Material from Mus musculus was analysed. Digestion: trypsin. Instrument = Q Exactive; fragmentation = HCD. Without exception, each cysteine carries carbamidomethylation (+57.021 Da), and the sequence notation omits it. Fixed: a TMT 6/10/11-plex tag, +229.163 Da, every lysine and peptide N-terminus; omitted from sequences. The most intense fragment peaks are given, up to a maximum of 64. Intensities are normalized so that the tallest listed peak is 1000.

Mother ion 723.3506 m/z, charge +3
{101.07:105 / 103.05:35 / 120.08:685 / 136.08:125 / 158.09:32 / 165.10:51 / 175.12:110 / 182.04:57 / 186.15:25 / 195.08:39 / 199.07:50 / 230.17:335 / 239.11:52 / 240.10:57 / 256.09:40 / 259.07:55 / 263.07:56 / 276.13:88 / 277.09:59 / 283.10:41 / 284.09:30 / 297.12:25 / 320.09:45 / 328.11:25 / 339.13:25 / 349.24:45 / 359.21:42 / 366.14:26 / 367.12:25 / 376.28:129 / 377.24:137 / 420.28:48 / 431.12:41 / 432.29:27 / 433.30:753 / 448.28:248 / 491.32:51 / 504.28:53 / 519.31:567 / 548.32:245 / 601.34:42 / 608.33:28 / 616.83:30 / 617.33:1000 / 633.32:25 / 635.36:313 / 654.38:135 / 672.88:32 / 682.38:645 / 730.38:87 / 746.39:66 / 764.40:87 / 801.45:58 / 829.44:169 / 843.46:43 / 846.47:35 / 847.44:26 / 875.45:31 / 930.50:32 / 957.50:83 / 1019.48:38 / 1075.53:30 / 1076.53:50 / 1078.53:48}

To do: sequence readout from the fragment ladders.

Neutral precursor mass: 2167.030 Da, from m/z 723.3506 at charge 3+.

y ladder as read from the C-terminus, with water plus a proton (19.018) as the base:
y1 376.28: +357.26 = K(+229.16)
y2 433.30: +57.02 = G
y3 548.32: +115.02 = tentatively D
y4 635.36: +87.04 = S
y5 764.40: +129.04 = E
From the last y ion to the whole peptide (MH+): 1403.64 = a gap (residues unknown)

b series, N-terminal residue first, counted from a proton (1.007):
b1 377.24: +376.23 = F with the terminal +229.16
b2 448.28: +71.04 = A
b3 519.31: +71.03 = A
b4 682.38: +163.07 = Y
b5 829.44: +147.06 = F
b6 957.50: +128.06 = Q

Given the precursor mass, the b ion at 957.50 and the y ion at 764.40 break bonds that are 447.14 apart: a gap (residues unknown)

Putting the steps together: FAAYFQ<447.14>ES<115.02>GK. This is not a full sequence.

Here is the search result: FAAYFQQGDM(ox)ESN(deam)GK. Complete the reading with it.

The gap of 447.14 is QGDM(ox), calculated 447.142.
The gap of 115.02 is N(deam), calculated 115.027.
Whole peptide: calculated 2167.030 Da, measured 2167.030.

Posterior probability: 99%
Marked peaks: 376.28 -> y1, 433.30 -> y2, 548.32 -> y3, 635.36 -> y4, 764.40 -> y5, 377.24 -> b1, 448.28 -> b2, 519.31 -> b3, 682.38 -> b4, 829.44 -> b5, 957.50 -> b6, 746.39 -> y5-H2O, 847.44 -> y6-CH4SO, 1019.48 -> y8-CH4SO, 349.24 -> a1, 420.28 -> a2, 491.32 -> a3, 654.38 -> a4, 801.45 -> a5, 259.07 -> int M(ox)E-H2O, 263.07 -> int DM(ox), 276.13 -> int FQ, 277.09 -> int M(ox)E, 320.09 -> int GDM(ox), 101.07 -> Q immonium, 120.08 -> F immonium, 136.08 -> Y immonium, 230.17 -> whole tag